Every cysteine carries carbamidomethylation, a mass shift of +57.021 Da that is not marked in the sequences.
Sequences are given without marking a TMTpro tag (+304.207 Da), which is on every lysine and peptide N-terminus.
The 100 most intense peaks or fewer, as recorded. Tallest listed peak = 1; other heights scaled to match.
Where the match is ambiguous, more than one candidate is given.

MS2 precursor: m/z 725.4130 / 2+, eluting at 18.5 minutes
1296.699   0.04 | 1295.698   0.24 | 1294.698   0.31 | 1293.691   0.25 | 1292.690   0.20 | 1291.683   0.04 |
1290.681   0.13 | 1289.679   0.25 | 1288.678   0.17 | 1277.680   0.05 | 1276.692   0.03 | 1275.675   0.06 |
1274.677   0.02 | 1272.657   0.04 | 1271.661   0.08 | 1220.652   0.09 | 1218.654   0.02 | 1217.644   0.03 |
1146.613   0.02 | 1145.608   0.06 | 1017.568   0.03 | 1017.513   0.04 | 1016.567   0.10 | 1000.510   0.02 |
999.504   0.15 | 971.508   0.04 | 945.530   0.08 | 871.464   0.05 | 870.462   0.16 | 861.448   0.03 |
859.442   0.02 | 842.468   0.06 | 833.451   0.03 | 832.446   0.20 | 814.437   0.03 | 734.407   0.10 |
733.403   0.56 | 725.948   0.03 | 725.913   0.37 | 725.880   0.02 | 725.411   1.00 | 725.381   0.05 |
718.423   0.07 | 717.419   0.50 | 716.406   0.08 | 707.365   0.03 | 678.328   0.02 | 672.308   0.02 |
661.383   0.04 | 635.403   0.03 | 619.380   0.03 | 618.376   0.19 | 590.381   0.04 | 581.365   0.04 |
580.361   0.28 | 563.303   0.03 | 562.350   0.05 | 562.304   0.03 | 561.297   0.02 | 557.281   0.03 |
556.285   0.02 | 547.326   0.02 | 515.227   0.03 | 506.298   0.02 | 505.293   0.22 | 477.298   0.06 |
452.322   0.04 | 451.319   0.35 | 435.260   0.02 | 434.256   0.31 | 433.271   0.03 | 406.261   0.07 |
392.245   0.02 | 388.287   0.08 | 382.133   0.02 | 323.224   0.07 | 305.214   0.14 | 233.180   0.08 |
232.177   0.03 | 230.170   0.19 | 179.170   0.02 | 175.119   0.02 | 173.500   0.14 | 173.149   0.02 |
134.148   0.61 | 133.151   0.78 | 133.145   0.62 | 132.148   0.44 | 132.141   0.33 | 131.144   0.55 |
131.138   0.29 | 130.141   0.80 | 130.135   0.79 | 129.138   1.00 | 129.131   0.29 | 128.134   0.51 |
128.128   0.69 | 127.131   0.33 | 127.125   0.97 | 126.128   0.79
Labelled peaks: y1+ (451.319); y2+ (580.361); y3+ (717.419); y4+ (832.446); y5+ (945.530); y6+ (1016.567); b1+ (434.256); b2+ (505.293); b3+ (618.376); b4+ (733.403); b5+ (870.462); b6+ (999.504); y2-H2O+ (562.350); y4-H2O+ (814.437); a1+ (406.261); a2+ (477.298); a3+ (590.381); a5+ (842.468); a6+ (971.508); precursor-H2O++ (716.406); precursor++ (725.411); internal DHE (382.133); whole tag (305.214); reporter ion (126.128); reporter ion (127.125); reporter ion (127.131); reporter ion (128.128); reporter ion (128.134); reporter ion (129.131); reporter ion (129.138); reporter ion (130.135); reporter ion (130.141); reporter ion (131.138); reporter ion (131.144); reporter ion (132.141); reporter ion (132.148); reporter ion (133.145); reporter ion (133.151); reporter ion (134.148); b1+ iso1 (435.260); y1+ iso1 (452.322); b2+ iso1 (506.298); y2+ iso1 (581.365); b3+ iso1 (619.380); y3+ iso1 (718.423); precursor++ iso1 (725.913); b4+ iso1 (734.407); y4+ iso1 (833.451); b5+ iso1 (871.464); b6+ iso1 (1000.510); y6+ iso1 (1017.568)
What it could be:
1) EAIDHEK | 0.99
Mods: only the fixed ones; Formula: C51[13C]14H106N12[15N]4O20; Theoretical neutral mass: 1448.8120 Da; Bonds covered: 6 of 6; Protein match: Ribosomal protein S6 kinase alpha-1 (Rps6ka1, Q63531); Protein's organism: Rattus norvegicus; Precursor neutral mass: 1448.811 Da

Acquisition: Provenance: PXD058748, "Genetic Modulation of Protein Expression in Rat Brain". Taxon: Rattus norvegicus. Recorded for this sample: material: whole brain. Proteins were proteolysed with trypsin. Instrument: Orbitrap Fusion, HCD.